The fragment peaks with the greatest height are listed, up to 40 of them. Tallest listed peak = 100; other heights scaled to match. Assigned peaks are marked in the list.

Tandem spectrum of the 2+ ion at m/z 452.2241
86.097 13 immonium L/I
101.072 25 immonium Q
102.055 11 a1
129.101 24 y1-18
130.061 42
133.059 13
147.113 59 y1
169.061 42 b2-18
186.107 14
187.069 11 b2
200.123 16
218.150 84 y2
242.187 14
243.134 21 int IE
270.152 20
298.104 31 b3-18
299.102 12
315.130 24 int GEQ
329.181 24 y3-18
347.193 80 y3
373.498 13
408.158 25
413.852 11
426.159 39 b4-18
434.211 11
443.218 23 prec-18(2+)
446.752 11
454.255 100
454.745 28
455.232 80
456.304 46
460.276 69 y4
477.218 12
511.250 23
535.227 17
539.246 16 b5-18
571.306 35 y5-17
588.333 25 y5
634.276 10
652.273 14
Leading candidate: EGEQIEAK
Probability correct: 0.99
Modified residues: none
Formula: C37H62N10O16
Calculated monoisotopic mass: 902.4345 Da
Intensity explained: 55%
Backbone bonds with an ion: 6 of 7
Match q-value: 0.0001
From protein: 30S ribosomal protein S1 (rpsA, G4SWF8)
Protein positions: 497-504
Protein's organism: Methylotuvimicrobium alcaliphilum
Residues whose order the peaks leave open: E1-G2

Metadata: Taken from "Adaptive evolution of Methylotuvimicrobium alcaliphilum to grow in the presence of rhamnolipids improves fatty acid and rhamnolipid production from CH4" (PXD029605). Organism(s): Methylotuvimicrobium alcaliphilum 20Z. Batch cultures in 10 ml Pi medium (3% NaCl) under methane:air at 30°C; cells harvested at 24 and 48 h, stored at −80°C; whole-proteome digestion and LC-MS/MS per published protocol; label-free NSAF quantification. Sample conditions: material: cells; medium: Pi medium with methane. The digest was prepared with trypsin. Note that the instrument was 6550 iFunnel Q-TOF LC/MS.